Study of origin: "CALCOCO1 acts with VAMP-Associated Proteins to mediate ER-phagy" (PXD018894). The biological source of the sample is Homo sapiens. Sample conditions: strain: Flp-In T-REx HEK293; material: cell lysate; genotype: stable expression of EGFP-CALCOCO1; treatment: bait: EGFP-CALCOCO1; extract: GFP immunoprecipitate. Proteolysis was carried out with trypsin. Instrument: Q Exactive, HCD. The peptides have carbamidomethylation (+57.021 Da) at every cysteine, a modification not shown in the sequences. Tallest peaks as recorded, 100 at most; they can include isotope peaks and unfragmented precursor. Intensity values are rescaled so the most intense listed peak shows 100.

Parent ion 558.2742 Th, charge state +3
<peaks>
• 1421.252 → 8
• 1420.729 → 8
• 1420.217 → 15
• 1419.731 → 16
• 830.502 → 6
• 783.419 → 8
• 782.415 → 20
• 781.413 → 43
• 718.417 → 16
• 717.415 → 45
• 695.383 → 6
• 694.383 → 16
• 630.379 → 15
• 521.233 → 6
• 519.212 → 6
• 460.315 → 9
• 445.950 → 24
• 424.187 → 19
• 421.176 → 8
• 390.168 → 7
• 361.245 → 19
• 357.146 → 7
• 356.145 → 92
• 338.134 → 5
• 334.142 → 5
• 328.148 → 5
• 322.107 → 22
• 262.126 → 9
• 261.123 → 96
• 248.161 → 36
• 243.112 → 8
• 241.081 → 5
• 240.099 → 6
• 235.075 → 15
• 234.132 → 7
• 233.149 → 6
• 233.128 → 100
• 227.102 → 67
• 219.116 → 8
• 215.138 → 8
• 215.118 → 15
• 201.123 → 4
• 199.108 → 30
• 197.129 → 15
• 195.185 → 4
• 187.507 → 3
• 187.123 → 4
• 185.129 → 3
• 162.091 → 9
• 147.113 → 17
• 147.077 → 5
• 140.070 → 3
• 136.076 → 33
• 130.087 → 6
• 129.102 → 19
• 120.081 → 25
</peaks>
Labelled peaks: 120.08 is immonium F, 129.10 is y1-H2O, 130.09 is y1-NH3, 136.08 is immonium Y, 147.11 is y1, 197.13 is int(LT-H2O), 199.11 is int(PE-CO), 201.12 is int(IS), 215.14 is int(LT), 227.10 is int(PE), 233.13 is a2, 234.13 is a2 13C, 235.08 is int(SM(ox)), 243.11 is b2-H2O, 248.16 is y2, 261.12 is b2, 262.13 is b2 13C, 322.11 is int(SSM(ox)), 334.14 is int(SM(ox)V), 338.13 is int(PEE-H2O), 356.15 is int(PEE), 357.15 is int(PEE) 13C, 361.25 is y3, 390.17 is int(YPE), 421.18 is int(SSM(ox)V), 424.19 is b3, 460.32 is y4, 519.21 is int(YPEE), 630.38 is y6-CH4SO, 694.38 is y6, 695.38 is y6 13C, 717.42 is y7-CH4SO, 718.42 is y7-CH4SO 13C, 781.41 is y7, 782.42 is y7 13C, 783.42 is y7 13C2, 830.50 is y8-CH4SO
Best hit: (ac)-AFYPEEISSM(ox)VLTK
Estimated confidence: 0.85
Also possible: none
Modified residues: acetylation on the N-terminus and oxidation on M10
Calculated mass: 1671.8066 Da
Backbone bonds with an ion: 8 of 13
Measured neutral mass: 1671.801 Da
Order taken from the database: A1-F2, P4-I7, S9-M10